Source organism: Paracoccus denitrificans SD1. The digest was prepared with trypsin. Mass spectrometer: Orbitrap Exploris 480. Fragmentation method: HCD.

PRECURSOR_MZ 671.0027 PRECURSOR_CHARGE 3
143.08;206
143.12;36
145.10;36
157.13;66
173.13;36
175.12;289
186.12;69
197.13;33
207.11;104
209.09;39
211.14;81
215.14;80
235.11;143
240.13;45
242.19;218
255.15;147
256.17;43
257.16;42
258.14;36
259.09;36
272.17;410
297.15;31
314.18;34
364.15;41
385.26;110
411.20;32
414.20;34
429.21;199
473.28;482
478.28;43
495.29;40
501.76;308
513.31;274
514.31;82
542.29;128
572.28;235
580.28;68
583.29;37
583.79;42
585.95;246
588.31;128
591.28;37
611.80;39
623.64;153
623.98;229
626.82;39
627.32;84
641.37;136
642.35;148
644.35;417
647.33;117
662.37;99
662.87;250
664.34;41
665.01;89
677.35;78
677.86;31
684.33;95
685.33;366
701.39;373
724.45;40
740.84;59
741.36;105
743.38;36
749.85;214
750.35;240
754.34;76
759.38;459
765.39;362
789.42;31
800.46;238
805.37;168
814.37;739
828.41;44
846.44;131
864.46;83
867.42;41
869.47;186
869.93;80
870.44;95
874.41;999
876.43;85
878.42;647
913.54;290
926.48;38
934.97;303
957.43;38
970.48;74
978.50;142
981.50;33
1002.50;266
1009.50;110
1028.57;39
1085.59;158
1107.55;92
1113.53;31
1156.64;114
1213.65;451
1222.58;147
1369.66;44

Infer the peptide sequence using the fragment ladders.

Precursor m/z 671.0027, charge 3+, neutral mass 2009.986 Da.

y-ion ladder, read starting at the C-terminus, from H2O plus a proton (19.018):
y1 175.12: +156.10 = R
y2 272.17: +97.05 = P
y3 385.26: +113.09 = L/I
y4 513.31: +128.05 = Q
y5 644.35: +131.04 = M
y6 759.38: +115.03 = D
y7 874.41: +115.03 = tentatively D
y8 1002.50: +128.09 = K
y10 1222.58: +220.08 = a gap, perhaps G + Y
y11 1369.66: +147.08 = F
Remainder from the last y ion to MH+: 641.33 = residues not identified by this step

Beginning at a proton (1.007), read the b ions from the N-terminus:
b2 143.08: +142.07 = tentatively A + A
b3 256.17: +113.09 = L/I
b? 642.35: +386.18 = residues not identified by this step
b? 789.42: +147.07 = F
b? 846.44: +57.02 = G
b? 1009.50: +163.06 = Y

Reading, N- to C-terminus: (142.07 Da)L(386.18 Da)FGYK(115.03 Da)DMQLPR (unresolved stretches are given as masses). Leu and Ile weigh the same, so both are written L.

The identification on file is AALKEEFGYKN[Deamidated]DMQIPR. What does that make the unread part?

AA accounts for the 142.07 gap (calc. 142.074).
KEE accounts for the 386.18 gap (calc. 386.180).
N[Deamidated] accounts for the 115.03 gap (calc. 115.027).
Calculated mass 2009.988 Da; observed 2009.986 Da.

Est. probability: 99%
Ions assigned:
- 874.41: y7
- 814.37: y13^2
- 878.42: y14^2
- 759.38: y6
- 644.35: y5
- 272.17: y2
- 685.33: y11^2
- 501.76: y8^2
- 934.97: y15^2
- 175.12: y1
- 513.31: y4
- 1002.50: y8
- 585.95: y14^3
- 750.35: b13^2 isotope
- 623.98: y15^3 isotope
- 242.19: int(LK)
- 749.85: b13^2
- 143.08: b2
- 805.37: b14-NH3^2
- 623.64: y15^3
- 642.35: b6
- 255.15: y2-NH3
- 1222.58: y10
- 846.44: b8
- 647.33: y16^3
- 1009.50: b9
- 385.26: y3
- 684.33: b12^2
- 665.01: precursor-H2O^3
- 211.14: int(IP)
- 970.48: y16^2
- 740.84: b13-H2O^2
- 240.13: int(KE-H2O)
- 1369.66: y11
- 256.17: b3
- 257.16: y4^2
- 583.79: y9^2 isotope
- 495.29: b5-H2O
- 611.80: y10^2
- 626.82: b11^2
- 583.29: y9^2
- 258.14: int(KE)
- 259.09: int(EE)
- 789.42: b7